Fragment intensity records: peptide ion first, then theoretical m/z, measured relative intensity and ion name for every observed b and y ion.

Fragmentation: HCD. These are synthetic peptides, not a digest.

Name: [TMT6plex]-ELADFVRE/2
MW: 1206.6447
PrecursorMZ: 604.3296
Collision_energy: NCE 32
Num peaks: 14
148.060 2 y1
304.162 3 y2
359.213 15 b1
403.230 3 y3
472.297 10 b2
530.803 25 b7^2
543.334 8 b3
550.298 67 y4
658.361 100 b4
665.325 4 y5
736.362 9 y6
805.429 42 b5
849.446 22 y7
904.498 18 b6

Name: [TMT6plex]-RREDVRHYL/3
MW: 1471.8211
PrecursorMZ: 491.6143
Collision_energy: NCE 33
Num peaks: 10
271.690 81 b2^2
295.165 12 y2
336.211 12 b3^2
393.725 100 b4^2
432.224 12 y3
521.309 25 b6^2
589.839 6 b7^2
687.394 56 y5
802.421 12 y6
931.463 12 y7

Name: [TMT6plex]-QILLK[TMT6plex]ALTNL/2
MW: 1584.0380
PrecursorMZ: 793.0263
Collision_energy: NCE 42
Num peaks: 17
246.145 2 y2
347.193 2 y3
358.229 100 b1
471.313 53 b2
527.873 45 b5^2
563.392 42 b6^2
584.397 57 b3
619.934 18 b7^2
670.458 7 b8^2
697.481 30 b4
727.479 6 b9^2
888.572 10 y6
1001.656 5 y7
1054.739 4 b5
1114.740 5 y8
1125.776 1 b6
1227.824 3 y9

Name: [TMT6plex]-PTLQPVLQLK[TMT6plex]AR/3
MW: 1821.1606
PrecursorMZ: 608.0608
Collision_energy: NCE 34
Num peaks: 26
175.119 29 y1
246.156 4 y2
422.782 3 y5^2
428.271 25 b2
479.324 5 y6^2
541.355 43 b3
577.385 32 y8^2
603.414 8 y3
641.414 22 y9^2
669.413 98 b4
697.956 11 y10^2
716.498 11 y4
748.480 10 y11^2
766.466 4 b5
789.013 12 b10^2
824.532 22 b11^2
844.557 21 y5
865.534 17 b6
957.641 24 y6
978.619 7 b7
1056.709 9 y7
1106.677 3 b8
1153.762 100 y8
1281.820 18 y9
1394.905 4 y10
1495.952 4 y11

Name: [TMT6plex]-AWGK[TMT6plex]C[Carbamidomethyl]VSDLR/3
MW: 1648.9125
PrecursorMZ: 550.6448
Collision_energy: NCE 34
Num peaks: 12
175.119 7 y1
288.203 80 y2
301.207 3 b1
451.287 2 b4^2
487.287 1 b2
531.302 3 b5^2
580.836 3 b6^2
582.324 2 y8^2
624.352 2 b7^2
675.364 3 y9^2
681.866 100 b8^2
738.408 3 b9^2

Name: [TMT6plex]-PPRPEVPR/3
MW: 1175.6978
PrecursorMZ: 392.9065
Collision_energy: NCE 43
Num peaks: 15
175.119 78 y1
272.172 58 y2
290.692 28 b3^2
299.171 10 y5^2
327.223 21 b1
339.218 5 b4^2
371.240 57 y3
377.222 4 y6^2
403.740 100 b5^2
425.748 20 y7^2
453.274 7 b6^2
500.283 26 y4
597.336 87 y5
806.472 3 b5
850.489 3 y7

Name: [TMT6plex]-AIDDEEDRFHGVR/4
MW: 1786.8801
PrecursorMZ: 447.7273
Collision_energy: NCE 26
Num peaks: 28
175.119 11 y1
234.638 8 y4^2
257.817 11 y6^3
274.187 4 y2
296.160 8 y7^3
301.207 43 b1
331.209 45 y3
339.174 8 y8^3
382.188 11 y9^3
386.222 17 y6^2
414.291 72 b2
420.530 17 y10^3
443.736 100 y7^2
458.873 6 y11^3
468.268 8 y4
486.567 2 b10^3
508.257 85 y8^2
529.318 70 b3
572.778 36 y9^2
587.283 11 b8^2
615.336 4 y5
630.292 32 y10^2
644.345 77 b4
660.817 11 b9^2
687.805 13 y11^2
773.388 13 b5
902.430 2 b6
1017.457 4 b7

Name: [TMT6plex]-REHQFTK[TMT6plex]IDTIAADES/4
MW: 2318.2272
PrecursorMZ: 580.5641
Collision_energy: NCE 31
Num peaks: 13
106.050 14 y1
235.092 2 y2
350.119 1 y3
500.301 2 b8^3
538.644 22 b9^3
572.326 26 b10^3
610.021 43 b11^3
633.700 64 b12^3
657.379 35 b13^3
695.721 100 b14^3
738.735 39 b15^3
807.462 3 b9^2
857.986 1 b10^2

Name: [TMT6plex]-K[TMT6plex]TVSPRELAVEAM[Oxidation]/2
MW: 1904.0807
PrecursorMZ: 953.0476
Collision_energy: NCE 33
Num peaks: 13
166.053 13 y1
237.090 7 y2
564.369 12 b6^2
587.428 26 b1
628.890 10 b7^2
685.432 7 b8^2
688.476 8 b2
720.951 23 b9^2
770.485 27 b10^2
787.544 10 b3
835.006 100 b11^2
870.525 55 b12^2
1318.667 3 y12

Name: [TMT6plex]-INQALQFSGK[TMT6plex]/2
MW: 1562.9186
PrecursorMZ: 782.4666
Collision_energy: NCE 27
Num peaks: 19
343.254 100 b1
376.276 17 y1
433.297 34 y2
457.297 27 b2
520.329 59 y3
585.356 38 b3
611.343 8 y9^2
656.393 47 b4
667.398 56 y4
769.477 54 b5
795.456 51 y5
897.536 37 b6
908.540 31 y6
979.577 24 y7
1044.604 20 b7
1107.636 10 y8
1131.636 12 b8
1188.657 8 b9
1221.679 33 y9

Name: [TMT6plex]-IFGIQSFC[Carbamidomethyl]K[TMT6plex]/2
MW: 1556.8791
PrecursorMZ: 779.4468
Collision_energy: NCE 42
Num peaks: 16
343.254 100 b1
376.276 41 y1
490.323 46 b2
536.306 48 y2
547.344 95 b3
660.428 35 b4
683.375 28 y3
770.407 41 y4
788.487 29 b5
875.519 13 b6
898.465 20 y5
1011.549 5 y6
1022.587 3 b7
1068.571 12 y7
1182.618 2 b8
1215.639 17 y8